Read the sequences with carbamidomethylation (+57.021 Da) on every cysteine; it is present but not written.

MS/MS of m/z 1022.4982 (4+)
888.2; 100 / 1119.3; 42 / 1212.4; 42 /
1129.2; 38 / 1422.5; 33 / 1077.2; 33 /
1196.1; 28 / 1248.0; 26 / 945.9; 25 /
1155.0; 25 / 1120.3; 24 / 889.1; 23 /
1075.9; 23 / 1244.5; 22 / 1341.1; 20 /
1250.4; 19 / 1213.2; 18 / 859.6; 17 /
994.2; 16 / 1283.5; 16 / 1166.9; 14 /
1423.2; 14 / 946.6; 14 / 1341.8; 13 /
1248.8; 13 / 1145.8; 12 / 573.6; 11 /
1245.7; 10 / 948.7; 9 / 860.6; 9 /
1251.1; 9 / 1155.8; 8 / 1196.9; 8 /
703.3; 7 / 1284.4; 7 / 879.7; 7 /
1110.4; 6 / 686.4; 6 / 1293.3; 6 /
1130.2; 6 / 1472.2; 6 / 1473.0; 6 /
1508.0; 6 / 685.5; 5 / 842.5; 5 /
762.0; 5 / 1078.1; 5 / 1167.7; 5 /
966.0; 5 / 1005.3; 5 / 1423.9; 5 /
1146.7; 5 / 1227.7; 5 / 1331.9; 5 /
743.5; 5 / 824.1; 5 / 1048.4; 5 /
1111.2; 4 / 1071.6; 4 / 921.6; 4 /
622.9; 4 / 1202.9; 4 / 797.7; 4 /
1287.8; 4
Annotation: 888.2: y15(2+), 945.9: y16(2+), 1075.9: y18(2+), 1119.3: y19(2+), 1155.0: y20(2+), 1212.4: y21(2+), 1248.0: y22(2+), 1283.5: y23(2+), 1341.1: y24(2+), 1422.5: y25(2+), 948.7: y25(3+), 1077.2: y29(3+), 1129.2: y31(3+), 1166.9: y32(3+), 1250.4: y34(3+), 703.3: b6, 859.6: b8, 946.6: b9, 685.5: b6-H2O, 842.5: b8-NH3, 1227.7: b12-NH3, 1145.8: b11 or y20-H2O(2+), 860.6: b8 M+1
Potential peptides:
  NPQYSLGVSQAVYDAADASLFDPENVHRLENAMTHVK [secure]
Mods: none | Elemental formula: C178H272N50O59S | Theoretical neutral mass: 4085.9541 Da | Precursor error: +2.3 ppm | Explained intensity: 60% | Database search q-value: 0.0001 | Protein: Kinteoplast poly(A) polymerase complex 1 subunit (Tb11.01.7510, Q381K1) | Residues: 161-197 | Observed mass: 4085.964 Da | Order taken from the database: N1-Q3, Y4-S5, G7-V8, Q10-V12, L20-F21, P23-K37

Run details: The sample was sourced from Trypanosoma brucei brucei TREU927. Sample details: strain: TREU927; material: affinity-purified mitoribosomal small subunit assembly intermediate. enzyme=trypsin. Note that the instrument was LTQ Orbitrap Elite. MS2 resolution: low (0.5 m/z tolerance).